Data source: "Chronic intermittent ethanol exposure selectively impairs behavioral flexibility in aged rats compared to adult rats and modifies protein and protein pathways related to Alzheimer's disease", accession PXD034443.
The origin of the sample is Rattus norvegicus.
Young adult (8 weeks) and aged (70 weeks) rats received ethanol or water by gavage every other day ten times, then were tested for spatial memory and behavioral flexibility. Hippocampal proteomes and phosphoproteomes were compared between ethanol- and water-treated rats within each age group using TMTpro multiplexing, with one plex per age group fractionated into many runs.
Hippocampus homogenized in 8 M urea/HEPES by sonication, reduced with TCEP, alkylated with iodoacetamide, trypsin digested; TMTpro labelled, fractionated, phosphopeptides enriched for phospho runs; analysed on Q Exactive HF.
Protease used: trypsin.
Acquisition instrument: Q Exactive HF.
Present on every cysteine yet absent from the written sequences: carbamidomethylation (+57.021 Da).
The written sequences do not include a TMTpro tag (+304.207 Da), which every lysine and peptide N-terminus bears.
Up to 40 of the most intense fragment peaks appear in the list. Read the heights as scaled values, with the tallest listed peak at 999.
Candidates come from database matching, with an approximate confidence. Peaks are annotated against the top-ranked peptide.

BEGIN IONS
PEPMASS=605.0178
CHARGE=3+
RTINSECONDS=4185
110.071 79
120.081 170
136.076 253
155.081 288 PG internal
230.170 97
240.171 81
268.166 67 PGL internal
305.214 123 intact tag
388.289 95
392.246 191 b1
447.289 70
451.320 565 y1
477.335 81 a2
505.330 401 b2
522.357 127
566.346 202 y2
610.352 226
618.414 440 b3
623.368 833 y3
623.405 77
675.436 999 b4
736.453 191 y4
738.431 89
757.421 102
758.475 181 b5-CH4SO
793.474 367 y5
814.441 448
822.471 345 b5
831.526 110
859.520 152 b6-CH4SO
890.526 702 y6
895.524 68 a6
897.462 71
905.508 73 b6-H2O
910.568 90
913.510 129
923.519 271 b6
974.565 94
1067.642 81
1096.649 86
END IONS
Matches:
1. SILGM[Oxidation]TPGLGDK (very high)
PTMs: oxidation on M5 | Chemical formula: C67[13C]14H139N15[15N]4O24S | Calculated mass: 1812.0312 Da | Explained intensity: 72% | Cleavages seen: 11 of 11 | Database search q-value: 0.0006 | From protein: Glutamate dehydrogenase 1, mitochondrial (Glud1, P10860) | Protein positions: 291-302 | Species: Rattus norvegicus | Measured neutral mass: 1812.032 Da | Peptide ends: one end was not made by the enzyme | Order taken from the database: none